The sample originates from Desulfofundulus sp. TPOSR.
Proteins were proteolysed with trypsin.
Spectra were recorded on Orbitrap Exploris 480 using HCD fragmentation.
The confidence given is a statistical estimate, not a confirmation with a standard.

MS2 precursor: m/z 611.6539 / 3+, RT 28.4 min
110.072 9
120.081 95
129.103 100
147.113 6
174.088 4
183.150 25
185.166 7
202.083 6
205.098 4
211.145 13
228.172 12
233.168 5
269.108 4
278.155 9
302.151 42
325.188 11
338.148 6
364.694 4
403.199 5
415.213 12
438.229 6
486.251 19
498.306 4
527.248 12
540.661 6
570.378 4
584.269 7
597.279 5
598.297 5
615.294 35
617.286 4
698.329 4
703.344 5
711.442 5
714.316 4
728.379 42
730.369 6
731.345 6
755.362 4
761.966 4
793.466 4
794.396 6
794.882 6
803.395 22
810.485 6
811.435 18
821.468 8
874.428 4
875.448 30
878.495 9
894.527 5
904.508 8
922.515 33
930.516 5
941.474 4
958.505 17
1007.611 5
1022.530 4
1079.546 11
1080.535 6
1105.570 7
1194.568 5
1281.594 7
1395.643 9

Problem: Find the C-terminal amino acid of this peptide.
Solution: Lysine [K].

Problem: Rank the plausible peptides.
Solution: KVPLNSDGFFLEAHMK (confident, 99%)

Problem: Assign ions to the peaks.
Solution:
110.07 immonium H
120.08 immonium F
129.10 y_1-H2O
147.11 y_1
174.09 int(NS-CO)
202.08 int(NS)
205.10 int(GF)
211.15 b_2-NH3
228.17 b_2
269.11 int(HM)
278.16 y_2
325.19 int(PLN)
338.15 int(EAH)
364.69 y_6++
415.21 y_3
438.23 y_7++
486.25 y_4
527.25 int(PLNSD)
584.27 int(PLNSDG)
597.28 y_5-H2O
615.29 y_5
698.33 y_12++
728.38 y_6
794.88 y_14-NH3++
803.40 y_14++
811.44 b_8
875.45 y_7
941.47 b_9-NH3
958.51 b_9
1079.55 y_9
1105.57 b_10
1194.57 y_10
1281.59 y_11
1395.64 y_12

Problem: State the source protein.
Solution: 4Fe-4S dicluster domain-containing protein (SAMN02745219_00994, A0A1M6DTC6, Desulfofundulus thermosubterraneus), residues 36 to 51.

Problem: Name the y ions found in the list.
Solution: y1, y2, y3, y4, y5, y6, y7, y9, y10, y11, y12 and y14.

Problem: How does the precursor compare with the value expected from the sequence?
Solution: Using the theoretical m/z of 611.6503, one obtains an error of +5.9 ppm.

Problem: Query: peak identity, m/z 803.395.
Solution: At m/z 803.395: y_14++, corresponding to the last 14 residues (PLNSDGFFLEAHMK), charge 2+.